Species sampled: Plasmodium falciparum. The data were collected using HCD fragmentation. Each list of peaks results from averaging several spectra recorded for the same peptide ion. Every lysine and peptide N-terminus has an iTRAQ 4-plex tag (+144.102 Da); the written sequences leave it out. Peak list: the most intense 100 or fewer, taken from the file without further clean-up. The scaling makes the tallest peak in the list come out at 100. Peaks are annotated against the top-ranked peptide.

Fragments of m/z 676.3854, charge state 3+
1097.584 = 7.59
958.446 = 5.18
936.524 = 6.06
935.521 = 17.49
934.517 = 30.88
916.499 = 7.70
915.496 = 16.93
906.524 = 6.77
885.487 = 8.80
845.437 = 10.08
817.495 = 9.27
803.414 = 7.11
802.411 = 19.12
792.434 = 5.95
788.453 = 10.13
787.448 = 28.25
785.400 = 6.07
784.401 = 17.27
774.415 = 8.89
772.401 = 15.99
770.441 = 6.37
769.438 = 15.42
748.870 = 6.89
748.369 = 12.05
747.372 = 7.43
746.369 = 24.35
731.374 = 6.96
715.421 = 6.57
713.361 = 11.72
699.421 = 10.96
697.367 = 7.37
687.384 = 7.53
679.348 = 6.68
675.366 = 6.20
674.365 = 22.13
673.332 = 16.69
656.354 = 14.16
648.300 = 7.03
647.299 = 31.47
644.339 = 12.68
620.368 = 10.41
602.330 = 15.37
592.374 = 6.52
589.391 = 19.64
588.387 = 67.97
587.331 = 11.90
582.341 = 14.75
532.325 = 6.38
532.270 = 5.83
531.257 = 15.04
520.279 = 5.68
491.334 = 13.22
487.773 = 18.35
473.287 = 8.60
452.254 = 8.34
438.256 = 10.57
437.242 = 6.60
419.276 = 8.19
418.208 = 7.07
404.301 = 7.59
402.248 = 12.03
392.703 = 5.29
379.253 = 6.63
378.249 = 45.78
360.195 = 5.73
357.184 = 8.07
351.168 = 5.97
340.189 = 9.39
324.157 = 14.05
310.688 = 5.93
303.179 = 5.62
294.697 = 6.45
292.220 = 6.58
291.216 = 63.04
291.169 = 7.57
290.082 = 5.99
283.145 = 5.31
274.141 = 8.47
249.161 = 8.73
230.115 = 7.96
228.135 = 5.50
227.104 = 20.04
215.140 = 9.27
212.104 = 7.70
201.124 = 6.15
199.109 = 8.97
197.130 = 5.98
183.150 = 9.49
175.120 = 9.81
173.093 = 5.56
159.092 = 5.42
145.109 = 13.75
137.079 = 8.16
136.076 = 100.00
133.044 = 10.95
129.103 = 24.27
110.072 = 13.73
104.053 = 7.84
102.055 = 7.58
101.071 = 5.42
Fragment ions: 291.216 y1 +K, 378.249 y2 +S, 491.334 y3 +I, 588.387 y4 +P, 294.697 y4²⁺, 817.495 y6 +TQ, 473.287 b3 +TNL, 587.331 b4 +N, 674.365 b5 +S, 787.448 b6 +L, 934.517 b7 +F, 1097.584 b8 +Y, 699.421 y5-NH3, 656.354 b5-H2O, 769.438 b6-H2O, 906.524 a7, 101.071 Imm-Q, 136.076 Imm-Y, 145.109 intact tag, 137.079 Imm-Y iso1, 292.220 y1 iso1, 379.253 y2 iso1, 589.391 y4 iso1, 675.366 b5 iso1, 770.441 b6-H2O iso1, 788.453 b6 iso1, 935.521 b7 iso1, 936.524 b7 iso2
Call: TNLNSLFYITQPISK (prob. 0.99)
Modifications: only the fixed ones | Chemical formula: C88[13C]6H151N21[15N]2O26 | Intensity explained: 44%